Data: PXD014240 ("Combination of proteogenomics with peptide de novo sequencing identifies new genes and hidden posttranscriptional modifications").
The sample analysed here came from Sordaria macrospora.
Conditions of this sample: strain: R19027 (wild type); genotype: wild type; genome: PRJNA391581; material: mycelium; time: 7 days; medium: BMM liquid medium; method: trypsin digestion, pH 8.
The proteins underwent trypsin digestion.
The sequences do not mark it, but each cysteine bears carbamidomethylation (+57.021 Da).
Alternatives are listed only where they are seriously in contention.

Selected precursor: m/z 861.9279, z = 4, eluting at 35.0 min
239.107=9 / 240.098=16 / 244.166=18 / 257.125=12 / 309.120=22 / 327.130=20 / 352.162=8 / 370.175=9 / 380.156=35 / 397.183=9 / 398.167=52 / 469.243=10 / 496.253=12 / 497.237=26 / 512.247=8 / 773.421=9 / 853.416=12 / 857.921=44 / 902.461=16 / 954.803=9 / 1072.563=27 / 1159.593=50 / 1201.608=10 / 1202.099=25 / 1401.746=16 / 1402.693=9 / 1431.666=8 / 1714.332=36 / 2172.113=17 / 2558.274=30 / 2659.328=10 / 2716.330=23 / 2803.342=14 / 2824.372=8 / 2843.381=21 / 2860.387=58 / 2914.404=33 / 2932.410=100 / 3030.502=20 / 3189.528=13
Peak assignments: 244.166 [y2], 773.421 [y7], 902.461 [y8], 1072.563 [y10], 1159.593 [y11], 1401.746 [y13], 2172.113 [y20], 1201.608 [y22^2+], 2558.274 [y24], 853.416 [y24^3+], 2659.328 [y25], 2716.330 [y26], 2803.342 [y27], 2860.387 [y28], 3030.502 [y30], 257.125 [b2], 2843.381 [y28-NH3], 2914.404 [y29-NH3], 240.098 [b2-NH3], 327.130 [b3-NH3], 397.183 [b4-H2O], 398.167 [b4-NH3], 496.253 [b5-H2O], 497.237 [b5-NH3]
Peptide candidates:
1. QQSAVAGSGTGVDDASNKEQINKSGLENLTSNPK, 90%
PTMs: none; Share of listed intensity explained: 60%; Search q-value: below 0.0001; Neutral mass: 3443.682 Da